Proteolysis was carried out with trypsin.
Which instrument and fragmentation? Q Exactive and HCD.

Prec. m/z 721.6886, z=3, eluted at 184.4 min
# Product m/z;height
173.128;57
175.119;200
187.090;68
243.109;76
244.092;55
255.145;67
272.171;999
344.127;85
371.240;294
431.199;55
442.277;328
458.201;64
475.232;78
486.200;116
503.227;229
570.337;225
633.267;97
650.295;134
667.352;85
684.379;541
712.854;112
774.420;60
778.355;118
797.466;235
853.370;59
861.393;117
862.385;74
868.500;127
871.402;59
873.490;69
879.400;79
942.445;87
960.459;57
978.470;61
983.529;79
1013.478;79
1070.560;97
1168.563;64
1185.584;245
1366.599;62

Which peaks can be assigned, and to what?
175.119 [y1], 243.109 [int. NQ], 255.145 [y2-NH3], 272.171 [y2], 371.240 [y3], 442.277 [y4], 475.232 [a5], 486.200 [b5-NH3], 503.227 [b5], 570.337 [y5], 633.267 [b6-NH3], 650.295 [b6], 667.352 [y6-NH3], 684.379 [y6], 778.355 [b7], 797.466 [y7], 861.393 [b8-H2O], 868.500 [y8], 879.400 [b8], 960.459 [b9-H2O], 978.470 [b9], 983.529 [y9], 1070.560 [y10], 1168.563 [y11-NH3], 1185.584 [y11], 1366.599 [b13]

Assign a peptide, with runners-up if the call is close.
AGM[+15.9949]NLFQTVDSDALNQAVPR, 99%

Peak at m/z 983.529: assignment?
m/z 983.529 is identified as y9, representing the last 9 residues (DALNQAVPR), charge 1+.